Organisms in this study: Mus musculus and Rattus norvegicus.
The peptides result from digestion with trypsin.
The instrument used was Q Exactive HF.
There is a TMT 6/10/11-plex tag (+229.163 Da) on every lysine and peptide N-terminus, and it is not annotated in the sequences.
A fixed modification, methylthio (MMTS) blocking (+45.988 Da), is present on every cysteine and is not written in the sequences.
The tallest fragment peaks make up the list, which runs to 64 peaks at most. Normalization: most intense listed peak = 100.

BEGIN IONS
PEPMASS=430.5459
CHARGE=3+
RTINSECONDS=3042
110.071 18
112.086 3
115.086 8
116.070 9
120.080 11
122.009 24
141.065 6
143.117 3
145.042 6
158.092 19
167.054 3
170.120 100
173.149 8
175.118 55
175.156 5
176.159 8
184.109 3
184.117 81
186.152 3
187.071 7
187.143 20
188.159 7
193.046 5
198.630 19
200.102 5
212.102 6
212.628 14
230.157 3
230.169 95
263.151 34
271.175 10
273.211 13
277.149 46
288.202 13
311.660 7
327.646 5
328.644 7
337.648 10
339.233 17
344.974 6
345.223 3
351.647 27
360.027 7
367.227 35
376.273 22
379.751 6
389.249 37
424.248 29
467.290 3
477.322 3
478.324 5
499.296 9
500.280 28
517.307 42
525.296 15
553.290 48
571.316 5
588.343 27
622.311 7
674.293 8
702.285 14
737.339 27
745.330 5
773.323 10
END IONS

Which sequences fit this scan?
HGECAQTIR
Match confidence: very high, 99%

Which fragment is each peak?
175.118 y1
288.202 y2
389.249 y3
517.307 y4
588.343 y5
737.339 y6
367.227 b1
184.117 b1(2+)
424.248 b2
212.628 b2(2+)
553.290 b3
277.149 b3(2+)
702.285 b4
351.647 b4(2+)
773.323 b5
158.092 y1-17
271.175 y2-17
499.296 y4-18
500.280 y4-17
571.316 y5-17
339.233 a1
525.296 a3
674.293 a4
745.330 a5
187.071 int. GE
200.102 int. AQ
110.071 Imm-H
112.086 Imm-R-17
230.169 intact tag

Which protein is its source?
Phospholipase A-2-activating protein (Plaa, P27612, Mus musculus), residues 260 to 268 (other genes whose proteins hold it: 1).

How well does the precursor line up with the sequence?
Since the calculated m/z is 430.5479, the error works out to -4.7 ppm.